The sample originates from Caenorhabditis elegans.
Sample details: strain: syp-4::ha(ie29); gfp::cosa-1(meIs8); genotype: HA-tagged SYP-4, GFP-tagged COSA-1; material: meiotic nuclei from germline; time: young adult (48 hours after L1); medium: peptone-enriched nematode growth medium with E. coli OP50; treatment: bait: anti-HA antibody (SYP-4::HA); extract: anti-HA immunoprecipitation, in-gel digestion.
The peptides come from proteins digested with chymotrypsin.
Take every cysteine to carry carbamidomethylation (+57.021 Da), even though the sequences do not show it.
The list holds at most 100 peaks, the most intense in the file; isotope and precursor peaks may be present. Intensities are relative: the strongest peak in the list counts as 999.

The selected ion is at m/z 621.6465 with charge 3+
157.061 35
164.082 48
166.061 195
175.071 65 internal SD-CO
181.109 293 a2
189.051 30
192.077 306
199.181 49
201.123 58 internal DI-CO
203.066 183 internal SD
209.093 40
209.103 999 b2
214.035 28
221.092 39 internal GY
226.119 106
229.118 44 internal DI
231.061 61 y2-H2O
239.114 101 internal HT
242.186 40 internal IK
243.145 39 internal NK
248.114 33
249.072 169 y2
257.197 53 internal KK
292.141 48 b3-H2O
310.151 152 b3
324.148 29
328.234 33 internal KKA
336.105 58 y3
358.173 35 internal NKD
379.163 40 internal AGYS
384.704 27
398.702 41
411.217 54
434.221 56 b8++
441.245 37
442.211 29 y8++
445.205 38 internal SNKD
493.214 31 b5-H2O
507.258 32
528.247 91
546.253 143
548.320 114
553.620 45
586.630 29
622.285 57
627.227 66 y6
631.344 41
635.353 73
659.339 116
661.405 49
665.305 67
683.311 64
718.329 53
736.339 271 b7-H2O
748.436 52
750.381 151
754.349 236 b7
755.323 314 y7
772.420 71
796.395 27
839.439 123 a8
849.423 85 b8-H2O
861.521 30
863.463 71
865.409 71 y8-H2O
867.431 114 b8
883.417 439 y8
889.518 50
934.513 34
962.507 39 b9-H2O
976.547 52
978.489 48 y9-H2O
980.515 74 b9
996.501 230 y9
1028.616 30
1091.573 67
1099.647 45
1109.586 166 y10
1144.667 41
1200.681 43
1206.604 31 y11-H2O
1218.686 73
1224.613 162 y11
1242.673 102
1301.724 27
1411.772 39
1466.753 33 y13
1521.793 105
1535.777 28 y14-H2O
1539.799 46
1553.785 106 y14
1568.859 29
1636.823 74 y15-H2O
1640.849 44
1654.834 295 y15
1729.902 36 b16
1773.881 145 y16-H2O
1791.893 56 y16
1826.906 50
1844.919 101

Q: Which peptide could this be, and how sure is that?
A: AHTSNKDIIKKAGYSDD (very strong, 99%)